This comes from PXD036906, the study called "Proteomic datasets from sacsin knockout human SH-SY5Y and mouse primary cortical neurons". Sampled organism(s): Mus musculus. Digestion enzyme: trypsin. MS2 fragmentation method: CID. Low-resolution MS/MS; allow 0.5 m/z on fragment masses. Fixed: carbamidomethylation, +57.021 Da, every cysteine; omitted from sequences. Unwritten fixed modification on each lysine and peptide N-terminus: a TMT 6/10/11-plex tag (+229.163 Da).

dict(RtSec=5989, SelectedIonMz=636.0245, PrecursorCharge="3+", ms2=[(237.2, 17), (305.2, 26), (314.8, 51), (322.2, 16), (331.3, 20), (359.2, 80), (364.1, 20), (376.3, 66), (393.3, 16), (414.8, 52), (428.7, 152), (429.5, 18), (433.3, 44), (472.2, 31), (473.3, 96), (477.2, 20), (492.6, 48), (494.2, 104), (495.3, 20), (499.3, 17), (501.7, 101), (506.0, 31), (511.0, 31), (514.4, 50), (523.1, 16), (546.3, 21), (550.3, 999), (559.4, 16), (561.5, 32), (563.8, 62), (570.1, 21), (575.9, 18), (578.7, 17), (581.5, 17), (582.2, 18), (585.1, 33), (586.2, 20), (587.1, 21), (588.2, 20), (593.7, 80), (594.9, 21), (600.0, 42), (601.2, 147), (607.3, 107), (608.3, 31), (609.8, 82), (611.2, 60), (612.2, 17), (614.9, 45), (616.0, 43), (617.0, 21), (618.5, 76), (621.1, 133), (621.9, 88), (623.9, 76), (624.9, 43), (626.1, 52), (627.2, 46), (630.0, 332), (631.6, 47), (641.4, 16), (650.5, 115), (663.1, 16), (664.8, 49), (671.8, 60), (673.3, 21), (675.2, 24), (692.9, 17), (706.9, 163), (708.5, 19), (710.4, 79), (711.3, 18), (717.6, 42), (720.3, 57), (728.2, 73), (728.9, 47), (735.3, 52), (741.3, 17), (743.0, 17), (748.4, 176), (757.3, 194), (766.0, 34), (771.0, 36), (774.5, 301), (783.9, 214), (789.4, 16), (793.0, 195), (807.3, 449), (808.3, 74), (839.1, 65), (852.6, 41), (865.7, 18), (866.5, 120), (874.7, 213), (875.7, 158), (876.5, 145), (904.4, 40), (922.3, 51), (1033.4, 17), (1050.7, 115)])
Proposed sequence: ELRVEQDSLLTAFR (confidence 99%)
Molecular formula: C81[13C]4H141N22[15N]O26
Precursor error: -0.3 ppm
Intensity explained: 56%
Precursor neutral mass: 1905.052 Da
Order taken from the database: R3-E5
What each peak is:
b1 359.2
b5^2 428.7
b2 472.2
y4 494.2
y4 iso1 495.3
b7^2 550.3
b8^2 593.7
y5 607.3
y5 iso1 608.3
p-H2O^3 630.0
b9^2 650.5
b10^2 706.9
b4-NH3 710.4
b4-NH3 iso1 711.3
y6 720.3
b11-H2O^2 748.4
b11^2 757.3
y13^2 774.5
b12-H2O^2 783.9
b12^2 793.0
y7 807.3
y7 iso1 808.3
b13^2 866.5
y8 922.3
y9 1050.7